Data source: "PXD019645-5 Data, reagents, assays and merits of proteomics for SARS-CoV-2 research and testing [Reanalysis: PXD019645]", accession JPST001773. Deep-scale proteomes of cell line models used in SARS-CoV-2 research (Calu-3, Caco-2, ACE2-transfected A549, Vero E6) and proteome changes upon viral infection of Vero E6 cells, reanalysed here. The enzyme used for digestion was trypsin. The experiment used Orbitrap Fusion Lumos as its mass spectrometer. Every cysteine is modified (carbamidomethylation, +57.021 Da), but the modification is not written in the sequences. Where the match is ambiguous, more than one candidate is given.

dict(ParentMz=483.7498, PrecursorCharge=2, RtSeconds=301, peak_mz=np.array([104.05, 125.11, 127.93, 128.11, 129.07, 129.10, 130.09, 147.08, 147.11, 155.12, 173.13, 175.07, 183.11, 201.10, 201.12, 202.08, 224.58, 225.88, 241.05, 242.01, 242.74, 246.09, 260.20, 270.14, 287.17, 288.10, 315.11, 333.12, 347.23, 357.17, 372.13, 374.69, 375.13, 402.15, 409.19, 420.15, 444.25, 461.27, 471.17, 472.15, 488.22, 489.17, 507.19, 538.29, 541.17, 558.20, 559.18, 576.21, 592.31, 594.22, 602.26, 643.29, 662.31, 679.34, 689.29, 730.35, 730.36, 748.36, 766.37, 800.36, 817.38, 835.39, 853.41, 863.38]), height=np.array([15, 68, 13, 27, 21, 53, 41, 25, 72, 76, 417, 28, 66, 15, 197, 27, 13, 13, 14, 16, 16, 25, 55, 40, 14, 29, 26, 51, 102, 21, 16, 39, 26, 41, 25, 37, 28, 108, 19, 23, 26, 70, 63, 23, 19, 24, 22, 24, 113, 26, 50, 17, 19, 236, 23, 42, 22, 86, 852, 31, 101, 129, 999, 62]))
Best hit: LSSSMNSIK - very high
Mods: none; Elemental formula: C39H71N11O15S; Monoisotopic mass: 965.4852 Da; Error: -0.1 ppm; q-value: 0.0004; Precursor neutral mass: 965.485 Da
Peak labels:
104.05  imm M
129.10  y1-H2O
130.09  y1-NH3
147.08  int SS-CO
147.11  y1
173.13  a2
175.07  int SS
183.11  b2-H2O
201.12  b2
202.08  int NS
246.09  int MN
260.20  y2
270.14  b3-H2O
315.11  int SMN-H2O
333.12  int SMN
347.23  y3
357.17  b4-H2O
374.69  y7-H2O++
420.15  int SSMN
444.25  y4-NH3
461.27  y4
488.22  b5-H2O
592.31  y5
602.26  b6-H2O
679.34  y6
689.29  b7-H2O
748.36  y7-H2O
766.37  y7
835.39  y8-H2O
853.41  y8